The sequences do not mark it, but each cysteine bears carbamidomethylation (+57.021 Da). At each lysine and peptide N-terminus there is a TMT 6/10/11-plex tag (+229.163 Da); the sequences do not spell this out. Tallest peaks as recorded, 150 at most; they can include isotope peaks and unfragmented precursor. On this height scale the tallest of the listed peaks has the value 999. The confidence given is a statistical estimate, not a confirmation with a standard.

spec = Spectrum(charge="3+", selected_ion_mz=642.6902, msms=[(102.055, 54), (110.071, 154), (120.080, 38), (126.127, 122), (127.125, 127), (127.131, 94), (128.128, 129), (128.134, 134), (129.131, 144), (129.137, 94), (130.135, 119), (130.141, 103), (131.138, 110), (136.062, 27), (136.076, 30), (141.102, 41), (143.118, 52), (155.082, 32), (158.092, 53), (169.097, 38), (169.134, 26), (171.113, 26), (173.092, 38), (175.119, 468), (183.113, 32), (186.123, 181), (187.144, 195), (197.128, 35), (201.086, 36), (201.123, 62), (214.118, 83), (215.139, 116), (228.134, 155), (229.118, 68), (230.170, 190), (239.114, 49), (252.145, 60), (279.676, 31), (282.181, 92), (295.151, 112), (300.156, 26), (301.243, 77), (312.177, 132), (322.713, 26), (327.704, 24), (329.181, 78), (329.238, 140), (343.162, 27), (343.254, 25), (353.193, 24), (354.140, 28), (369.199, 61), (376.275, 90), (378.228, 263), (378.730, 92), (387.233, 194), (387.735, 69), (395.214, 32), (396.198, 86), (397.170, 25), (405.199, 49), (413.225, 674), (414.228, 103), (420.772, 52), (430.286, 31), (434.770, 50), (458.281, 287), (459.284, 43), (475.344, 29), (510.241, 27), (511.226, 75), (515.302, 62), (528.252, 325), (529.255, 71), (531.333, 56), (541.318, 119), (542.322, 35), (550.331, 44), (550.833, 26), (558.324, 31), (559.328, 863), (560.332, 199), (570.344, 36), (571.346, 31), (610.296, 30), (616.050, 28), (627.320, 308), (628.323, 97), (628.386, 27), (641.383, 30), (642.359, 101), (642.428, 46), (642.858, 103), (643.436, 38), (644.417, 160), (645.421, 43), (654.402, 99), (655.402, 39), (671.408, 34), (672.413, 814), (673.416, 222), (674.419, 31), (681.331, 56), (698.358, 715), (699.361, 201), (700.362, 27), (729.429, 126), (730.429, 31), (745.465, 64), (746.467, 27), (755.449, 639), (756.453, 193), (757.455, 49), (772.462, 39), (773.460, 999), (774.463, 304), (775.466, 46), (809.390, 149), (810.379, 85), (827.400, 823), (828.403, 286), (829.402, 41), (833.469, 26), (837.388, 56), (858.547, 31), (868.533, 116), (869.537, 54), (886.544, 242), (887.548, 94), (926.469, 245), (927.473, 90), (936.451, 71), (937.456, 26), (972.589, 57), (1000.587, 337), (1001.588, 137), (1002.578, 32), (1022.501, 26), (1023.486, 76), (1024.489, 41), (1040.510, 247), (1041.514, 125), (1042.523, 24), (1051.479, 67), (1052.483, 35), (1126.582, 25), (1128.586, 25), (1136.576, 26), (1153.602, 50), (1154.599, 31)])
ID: VETITLNVEAVDTHR
Estimated probability: 99%
Mods: only the fixed ones; Elemental formula: C80[13C]4H141N22[15N]O28; Cleavages seen: 14 of 14; Neutral mass: 1925.049 Da
Fragment ions: b5 773.460; b3 559.328; y7 827.400; b4 672.413; y6 698.358; y3 413.225; b5-H2O 755.449; y1 175.119; b7 1000.587; y4 528.252; y5 627.320; b5 13C 774.463; b2 458.281; y7 13C 828.403; y9 1040.510; y8 926.469; b6 886.544; b4 13C 673.416; y6 13C 699.361; b3 13C 560.332; internal-TI-CO 187.144; b5-H2O 13C 756.453; whole tag 230.170; internal-NV-CO 186.123; a4 644.417; internal-LN 228.134; imm H 110.071; y7-H2O 809.390; reporter ion 129.131; b1 329.238; b7 13C 1001.588; reporter ion 128.134; y2 312.177; reporter ion 128.128; reporter ion 127.125; y9 13C 1041.514; reporter ion 126.127; reporter ion 130.135; b3-H2O 541.318; b6-H2O 868.533; internal-TI 215.139; y2-NH3 295.151; reporter ion 131.138; reporter ion 130.141; y3 13C 414.228; b4-H2O 654.402; y5 13C 628.323; b6 13C 887.548; reporter ion 129.137; reporter ion 127.131; y8 13C 927.473; y3-NH3 396.198; y7-NH3 810.379; internal-NV 214.118; internal-TLN 329.181; a1 301.243; y9-NH3 1023.486; y4-NH3 511.226; y4 13C 529.255; internal-VE 229.118; a5 745.465; internal-VE-CO 201.123; a7 972.589; y6-NH3 681.331; a3 531.333; imm E 102.055; b6-H2O 13C 869.537; y1-NH3 158.092; internal-AV-CO 143.118; y10 1153.602; b5-H2O 13C2 757.455; internal-TH 239.114; y7-H2O^2 405.199; b5 13C2 775.466; a4 13C 645.421; b2 13C 459.284; y9-NH3 13C 1024.489; y7 13C2 829.402; b4-H2O 13C 655.402; internal-EA-CO 173.092; internal-EA 201.086; internal-TI-H2O 197.128; b3-H2O 13C 542.322; y3-H2O 395.214; a2 430.286; a6 858.547; y10 13C 1154.599; b4 13C2 674.419; y5-NH3 610.296; internal-DTH 354.140; y6 13C2 700.362; y4-H2O 510.241; a5 13C 746.467; internal-NVE 343.162; y9-H2O 1022.501; y10-NH3 1136.576; internal-AV 171.113; internal-VEA 300.156; y9 13C2 1042.523

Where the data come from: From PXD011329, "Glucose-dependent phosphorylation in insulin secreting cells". Species of origin: Rattus norvegicus. Sample details: strain: INS-1E; material: cell lysate; medium: Krebs-Ringer bicarbonate HEPES buffer; extract: TiO2 phosphopeptide-enriched; multiplexed conditions: high glucose 16.7 mM and low glucose 2.5 mM at 5, 30 and 60 min. The protein sample was treated with trypsin for digestion. The spectra were recorded on LTQ Orbitrap Elite.